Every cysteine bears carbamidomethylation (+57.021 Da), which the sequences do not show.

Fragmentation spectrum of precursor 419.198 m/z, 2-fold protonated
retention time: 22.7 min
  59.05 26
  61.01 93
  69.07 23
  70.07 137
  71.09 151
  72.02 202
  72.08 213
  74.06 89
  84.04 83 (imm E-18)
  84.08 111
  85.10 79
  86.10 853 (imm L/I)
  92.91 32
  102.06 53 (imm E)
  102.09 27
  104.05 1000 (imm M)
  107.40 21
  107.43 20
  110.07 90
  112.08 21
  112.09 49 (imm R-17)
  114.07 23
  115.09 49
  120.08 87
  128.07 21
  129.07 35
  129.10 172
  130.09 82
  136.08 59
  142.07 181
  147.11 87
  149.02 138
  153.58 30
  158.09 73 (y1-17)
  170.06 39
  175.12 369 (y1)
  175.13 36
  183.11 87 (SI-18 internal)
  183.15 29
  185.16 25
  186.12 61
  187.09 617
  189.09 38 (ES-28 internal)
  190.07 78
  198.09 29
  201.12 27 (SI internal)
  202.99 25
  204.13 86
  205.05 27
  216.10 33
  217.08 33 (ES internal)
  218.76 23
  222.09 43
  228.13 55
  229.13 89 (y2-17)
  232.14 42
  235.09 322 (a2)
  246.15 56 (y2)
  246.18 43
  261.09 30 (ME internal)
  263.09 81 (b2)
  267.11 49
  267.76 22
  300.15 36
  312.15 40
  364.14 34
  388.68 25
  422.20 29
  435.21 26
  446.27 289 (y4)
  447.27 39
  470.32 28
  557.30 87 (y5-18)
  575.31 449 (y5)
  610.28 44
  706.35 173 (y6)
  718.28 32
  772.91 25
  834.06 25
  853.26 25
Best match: MMESIAR
Confidence: 99%
Other contenders: none
Modifications: none
Chemical formula: C33H60N10O11S2
Calculated mass: 836.3884 Da
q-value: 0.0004
Protein match: DNA polymerase I (polA, A0A0K2GIU7)
Observed mass: 836.381 Da
Stretches of unproven order: S4-I5

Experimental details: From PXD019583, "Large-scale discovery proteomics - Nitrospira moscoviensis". The sample originates from Nitrospira moscoviensis. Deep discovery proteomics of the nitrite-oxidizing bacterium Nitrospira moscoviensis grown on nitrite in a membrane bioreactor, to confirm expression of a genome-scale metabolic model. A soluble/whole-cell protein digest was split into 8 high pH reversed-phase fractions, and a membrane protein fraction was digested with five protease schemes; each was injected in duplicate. The sample: run type: fraction series; strain: M-1; genome: NZ_CP011801.1; material: cells; medium: NOB mineral salts medium with nitrite; setting: membrane bioreactor, steady state; extract: soluble protein fraction, high pH reversed-phase fractionated; fraction: high pH fraction 8. Cleaved with trypsin. Mass spectrometer used: Q Exactive.